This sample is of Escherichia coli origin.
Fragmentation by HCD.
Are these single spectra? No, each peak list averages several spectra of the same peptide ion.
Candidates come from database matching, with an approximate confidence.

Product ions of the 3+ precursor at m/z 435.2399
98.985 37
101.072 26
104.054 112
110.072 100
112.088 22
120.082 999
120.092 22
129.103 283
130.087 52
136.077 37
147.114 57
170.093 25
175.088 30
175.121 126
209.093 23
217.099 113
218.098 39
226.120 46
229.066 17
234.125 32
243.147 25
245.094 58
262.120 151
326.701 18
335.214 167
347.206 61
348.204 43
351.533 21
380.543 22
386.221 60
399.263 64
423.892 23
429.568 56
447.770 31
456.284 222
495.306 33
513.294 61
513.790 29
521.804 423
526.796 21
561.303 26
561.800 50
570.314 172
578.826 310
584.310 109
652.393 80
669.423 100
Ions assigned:
  120.082 imm(F)
  521.804 y9++
  578.826 y10++
  456.284 y8++
  570.314 y10-NH3++
  335.214 y6++
  262.120 b2
  175.121 y1
  104.054 imm(M)
  669.423 y6
  652.393 y6-NH3
  399.263 y7++
  513.294 y9-NH3++
  386.221 y10+++
  245.094 b2-NH3
  429.568 precursor-NH3+++
  226.120 int. PGA
  348.204 y9+++
  495.306 int. PGALR
  234.125 a2
  447.770 y8-NH3++
  513.790 y9-NH3++ 13C
  243.147 int. NK
  112.088 imm(R-NH3)
  326.701 y6-NH3++
Putative IDs:
1. FNMNKPGALRR [0.99]
Modifications: none
Chemical formula: C56H94N20O14S